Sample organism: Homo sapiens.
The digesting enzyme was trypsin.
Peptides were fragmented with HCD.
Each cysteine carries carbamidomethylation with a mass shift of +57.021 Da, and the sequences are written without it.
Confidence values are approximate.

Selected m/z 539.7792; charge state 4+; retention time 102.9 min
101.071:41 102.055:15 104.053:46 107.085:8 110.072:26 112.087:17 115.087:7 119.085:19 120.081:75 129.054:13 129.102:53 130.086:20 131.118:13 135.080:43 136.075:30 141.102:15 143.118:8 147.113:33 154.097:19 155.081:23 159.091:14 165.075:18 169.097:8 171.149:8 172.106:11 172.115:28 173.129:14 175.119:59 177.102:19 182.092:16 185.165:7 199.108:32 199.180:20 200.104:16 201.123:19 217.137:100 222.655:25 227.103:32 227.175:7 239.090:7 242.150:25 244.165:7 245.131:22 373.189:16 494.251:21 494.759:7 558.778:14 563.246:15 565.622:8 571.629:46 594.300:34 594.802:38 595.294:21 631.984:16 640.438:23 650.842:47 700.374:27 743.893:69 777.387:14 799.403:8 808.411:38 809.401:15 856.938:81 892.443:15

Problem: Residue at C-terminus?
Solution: Arginine, i.e. R.

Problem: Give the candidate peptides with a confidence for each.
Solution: MLQAPESVLAEHYQDLRR (confident, 99%)

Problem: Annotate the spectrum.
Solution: Imm-Q = 101.071, Imm-E = 102.055, Imm-M = 104.053, Imm-H = 110.072, Imm-R-NH3 = 112.087, Imm-Y = 136.075, internal AP-CO = 141.102, internal AP = 169.097, internal QA-CO = 172.106, y1 = 175.119, internal PE-CO = 199.108, internal QA = 200.104, a2 = 217.137, y3²⁺ = 222.655, internal PE = 227.103, internal LQ = 242.150, b2 = 245.131, b3 = 373.189, y7²⁺ = 494.251, y8²⁺ = 558.778, y14³⁺ = 571.629, y9²⁺ = 594.300, y9²⁺ M+1 = 594.802, y10²⁺ = 650.842, y11²⁺ = 700.374, y12²⁺ = 743.893, y13²⁺ = 808.411, y14²⁺ = 856.938, y15²⁺ = 892.443

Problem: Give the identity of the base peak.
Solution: m/z 217.137 is identified as a2, representing the first 2 residues (ML), charge 1+, minus CO.

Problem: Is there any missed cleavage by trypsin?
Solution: The sequence shows 1: after R17.

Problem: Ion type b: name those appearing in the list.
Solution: b2 and b3.